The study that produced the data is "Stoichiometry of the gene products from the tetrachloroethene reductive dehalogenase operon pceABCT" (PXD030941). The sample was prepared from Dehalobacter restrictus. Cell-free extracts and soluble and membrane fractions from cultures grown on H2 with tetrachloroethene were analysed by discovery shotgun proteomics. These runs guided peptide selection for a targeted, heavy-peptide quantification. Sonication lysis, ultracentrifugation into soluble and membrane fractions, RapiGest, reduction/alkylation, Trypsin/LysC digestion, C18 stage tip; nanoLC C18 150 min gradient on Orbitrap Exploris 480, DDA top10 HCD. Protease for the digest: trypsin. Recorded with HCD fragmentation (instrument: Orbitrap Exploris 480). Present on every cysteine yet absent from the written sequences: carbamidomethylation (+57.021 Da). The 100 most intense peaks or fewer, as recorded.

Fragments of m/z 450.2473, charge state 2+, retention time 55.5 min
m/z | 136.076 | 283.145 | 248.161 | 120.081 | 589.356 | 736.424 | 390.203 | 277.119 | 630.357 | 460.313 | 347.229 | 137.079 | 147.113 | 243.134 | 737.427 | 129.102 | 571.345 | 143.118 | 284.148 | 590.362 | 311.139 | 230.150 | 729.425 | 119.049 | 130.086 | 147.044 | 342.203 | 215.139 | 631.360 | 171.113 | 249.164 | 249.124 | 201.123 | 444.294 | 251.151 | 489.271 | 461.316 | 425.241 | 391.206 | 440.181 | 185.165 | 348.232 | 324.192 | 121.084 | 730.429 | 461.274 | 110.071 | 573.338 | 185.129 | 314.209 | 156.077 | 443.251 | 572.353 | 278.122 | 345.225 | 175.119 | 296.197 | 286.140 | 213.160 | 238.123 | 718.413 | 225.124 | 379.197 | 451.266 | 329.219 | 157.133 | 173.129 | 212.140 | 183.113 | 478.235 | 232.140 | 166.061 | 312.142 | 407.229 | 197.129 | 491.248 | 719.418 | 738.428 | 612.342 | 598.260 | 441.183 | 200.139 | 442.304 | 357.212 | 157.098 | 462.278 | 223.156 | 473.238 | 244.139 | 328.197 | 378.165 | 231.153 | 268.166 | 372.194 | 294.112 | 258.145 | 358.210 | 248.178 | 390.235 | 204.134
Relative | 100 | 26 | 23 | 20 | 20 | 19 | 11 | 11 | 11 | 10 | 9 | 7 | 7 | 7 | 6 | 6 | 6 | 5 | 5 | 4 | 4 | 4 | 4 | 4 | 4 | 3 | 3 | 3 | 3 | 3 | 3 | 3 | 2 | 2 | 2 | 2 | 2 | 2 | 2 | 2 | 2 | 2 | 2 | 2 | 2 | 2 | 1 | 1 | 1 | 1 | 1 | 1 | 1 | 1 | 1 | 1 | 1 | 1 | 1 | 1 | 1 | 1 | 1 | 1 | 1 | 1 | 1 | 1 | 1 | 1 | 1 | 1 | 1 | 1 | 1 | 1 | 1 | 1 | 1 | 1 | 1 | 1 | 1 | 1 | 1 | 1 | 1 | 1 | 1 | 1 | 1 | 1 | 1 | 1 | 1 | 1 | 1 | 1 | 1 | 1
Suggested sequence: YFELVTK
Match probability: 99%
Mods: none
Molecular formula: C44H66N8O12
Theoretical neutral mass: 898.4800 Da
Precursor error: +0.0 ppm
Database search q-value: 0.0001
Measured neutral mass: 898.480 Da
Stretches of unproven order: none
Assignments:
  147.113 y1
  248.161 y2
  347.229 y3
  460.313 y4
  589.356 y5
  736.424 y6
  311.139 b2
  440.181 b3
  129.102 y1-H2O
  130.086 y1-NH3
  230.150 y2-H2O
  329.219 y3-H2O
  442.304 y4-H2O
  571.345 y5-H2O
  718.413 y6-H2O
  283.145 a2
  173.129 int. VT-CO
  183.113 int. VT-H2O
  185.165 int. LV-CO
  201.123 int. VT
  213.160 int. LV
  215.139 int. EL-CO
  225.124 int. EL-H2O
  243.134 int. EL
  249.124 int. FE-CO
  277.119 int. FE
  296.197 int. LVT-H2O
  314.209 int. LVT
  324.192 int. ELV-H2O
  342.203 int. ELV
  372.194 int. FEL-H2O
  390.203 int. FEL
  443.251 int. ELVT
  489.271 int. FELV
  120.081 immonium F
  136.076 immonium Y
  121.084 immonium F iso1
  137.079 immonium Y iso1
  231.153 y2-H2O iso1
  244.139 int. EL iso1
  249.164 y2 iso1
  278.122 int. FE iso1
  284.148 a2 iso1
  312.142 b2 iso1
  348.232 y3 iso1
  391.206 int. FEL iso1
  441.183 b3 iso1
  461.316 y4 iso1
  572.353 y5-H2O iso1
  590.362 y5 iso1
  719.418 y6-H2O iso1
  737.427 y6 iso1
  738.428 y6 iso2